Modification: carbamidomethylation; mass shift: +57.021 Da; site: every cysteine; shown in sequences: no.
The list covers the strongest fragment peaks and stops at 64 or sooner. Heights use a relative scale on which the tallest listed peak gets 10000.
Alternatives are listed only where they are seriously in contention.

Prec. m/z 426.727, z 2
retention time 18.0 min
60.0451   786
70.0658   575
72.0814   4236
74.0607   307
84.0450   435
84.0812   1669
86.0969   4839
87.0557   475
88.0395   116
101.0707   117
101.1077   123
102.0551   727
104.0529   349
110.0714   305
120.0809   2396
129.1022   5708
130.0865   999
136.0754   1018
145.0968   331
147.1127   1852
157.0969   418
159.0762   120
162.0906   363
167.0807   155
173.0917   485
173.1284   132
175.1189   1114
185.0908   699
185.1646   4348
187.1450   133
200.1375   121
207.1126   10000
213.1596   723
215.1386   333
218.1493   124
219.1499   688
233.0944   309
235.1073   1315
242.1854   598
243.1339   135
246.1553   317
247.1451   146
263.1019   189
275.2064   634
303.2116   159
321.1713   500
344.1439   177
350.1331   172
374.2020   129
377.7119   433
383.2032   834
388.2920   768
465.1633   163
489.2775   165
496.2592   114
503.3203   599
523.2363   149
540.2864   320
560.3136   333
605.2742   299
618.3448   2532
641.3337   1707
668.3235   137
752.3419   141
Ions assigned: 60.0451: a1 | 84.0812: imm. K-17 | 86.0969: imm. L/I | 88.0395: imm. D | 101.1077: imm. K | 120.0809: imm. F | 129.1022: y1-18 | 130.0865: y1-17 | 147.1127: y1 | 207.1126: a2 | 235.1073: b2 | 242.1854: internal-LK | 263.1019: internal-FD | 275.2064: y2 | 344.1439: internal-DDL | 350.1331: b3 | 374.2020: y6-18^2 | 383.2032: y6^2 | 388.2920: y3 | 465.1633: b4 | 503.3203: y4 | 618.3448: y5
Potential peptides:
1. SFDDLKK [fairly high]
2. SFDDIKK [very low]
The sequence fits with Ile and with Leu.
Elemental formula: C38H61N9O13
Matched intensity: 60%
Bond coverage: 6 of 6

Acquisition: Cleaved with trypsin.